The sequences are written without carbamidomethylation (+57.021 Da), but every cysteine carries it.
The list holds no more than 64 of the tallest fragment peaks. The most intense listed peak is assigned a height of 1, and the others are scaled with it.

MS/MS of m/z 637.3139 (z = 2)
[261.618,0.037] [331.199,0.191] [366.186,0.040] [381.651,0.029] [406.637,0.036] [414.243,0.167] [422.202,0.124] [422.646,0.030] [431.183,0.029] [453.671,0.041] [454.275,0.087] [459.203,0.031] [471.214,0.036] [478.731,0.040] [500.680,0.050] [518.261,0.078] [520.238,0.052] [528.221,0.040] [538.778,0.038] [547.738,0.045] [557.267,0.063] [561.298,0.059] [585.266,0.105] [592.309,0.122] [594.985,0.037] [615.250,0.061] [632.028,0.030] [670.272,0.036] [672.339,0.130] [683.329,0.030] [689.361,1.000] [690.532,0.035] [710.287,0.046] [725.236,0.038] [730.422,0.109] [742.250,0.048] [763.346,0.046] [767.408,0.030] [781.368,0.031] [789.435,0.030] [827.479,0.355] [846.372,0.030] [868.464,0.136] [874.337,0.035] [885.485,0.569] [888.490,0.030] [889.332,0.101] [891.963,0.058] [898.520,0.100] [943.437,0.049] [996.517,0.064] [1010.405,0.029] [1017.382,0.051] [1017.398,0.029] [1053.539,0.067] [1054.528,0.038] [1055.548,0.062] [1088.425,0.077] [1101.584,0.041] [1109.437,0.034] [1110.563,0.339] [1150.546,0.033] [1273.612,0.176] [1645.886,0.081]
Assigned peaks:
* 331.199 = y3
* 592.309 = y5
* 689.361 = y6
* 885.485 = y8
* 996.517 = y9
* 1053.539 = y10
* 1110.563 = y11
* 585.266 = b6
* 943.437 = b9
* 672.339 = y6-NH3
* 868.464 = y8-NH3
* 518.261 = y10-H2O 2+
Shortlist:
#1 YGGQ[Ammonia-loss]PVPNFPSK (medium)
Measured neutral mass: 1272.613 Da

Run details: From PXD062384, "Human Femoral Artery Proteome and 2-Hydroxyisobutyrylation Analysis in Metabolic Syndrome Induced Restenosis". Origin (species): Homo sapiens. Proteolysis: trypsin. Measured on timsTOF Pro. Multiply charged fragments may be listed at their singly charged m/z, since the data were charge-deconvoluted.